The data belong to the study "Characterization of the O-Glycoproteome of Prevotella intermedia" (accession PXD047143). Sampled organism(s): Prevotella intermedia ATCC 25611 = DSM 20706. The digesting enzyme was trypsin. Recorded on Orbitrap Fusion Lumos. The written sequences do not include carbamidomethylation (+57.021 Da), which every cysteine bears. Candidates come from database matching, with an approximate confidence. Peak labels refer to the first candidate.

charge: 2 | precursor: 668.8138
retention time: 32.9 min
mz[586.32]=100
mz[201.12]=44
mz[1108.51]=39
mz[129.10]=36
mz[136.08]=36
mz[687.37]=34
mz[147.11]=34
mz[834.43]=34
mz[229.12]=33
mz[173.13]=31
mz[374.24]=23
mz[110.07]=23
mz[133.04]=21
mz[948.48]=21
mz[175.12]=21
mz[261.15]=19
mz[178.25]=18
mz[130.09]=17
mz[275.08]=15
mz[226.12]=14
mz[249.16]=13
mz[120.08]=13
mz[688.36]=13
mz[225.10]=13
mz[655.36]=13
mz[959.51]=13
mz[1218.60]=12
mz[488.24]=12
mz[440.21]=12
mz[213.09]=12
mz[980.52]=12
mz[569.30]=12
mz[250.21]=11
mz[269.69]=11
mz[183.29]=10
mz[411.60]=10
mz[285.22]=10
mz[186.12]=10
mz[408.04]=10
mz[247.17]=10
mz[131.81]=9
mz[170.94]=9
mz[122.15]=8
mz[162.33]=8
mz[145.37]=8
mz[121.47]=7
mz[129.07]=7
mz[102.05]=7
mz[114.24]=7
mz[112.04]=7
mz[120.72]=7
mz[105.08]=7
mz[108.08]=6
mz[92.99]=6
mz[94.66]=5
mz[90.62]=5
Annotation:
- y1+ +K, 147.11
- y2+ +N, 261.15
- y3+ +L, 374.24
- y5+ +PD, 586.32
- y6+ +T, 687.37
- y7+ +F, 834.43
- y8+ +N, 948.48
- y9+ +C, 1108.51
- b2+ +VE, 229.12
- y1-H2O+, 129.10
- y1-NH3+, 130.09
- y5-NH3+, 569.30
- a2+, 201.12
- internal PD, 213.09
- internal CN, 275.08
- internal PDLN, 440.21
- imm E, 102.05
- imm F, 120.08
- imm C(cam), 133.04
Peptide: VECNFTPDLNK [0.99]
Precursor error: +0.1 ppm | Share of listed intensity explained: 55% | Backbone bonds with an ion: 8 of 10 | Stretches of unproven order: V1-E2, P7-D8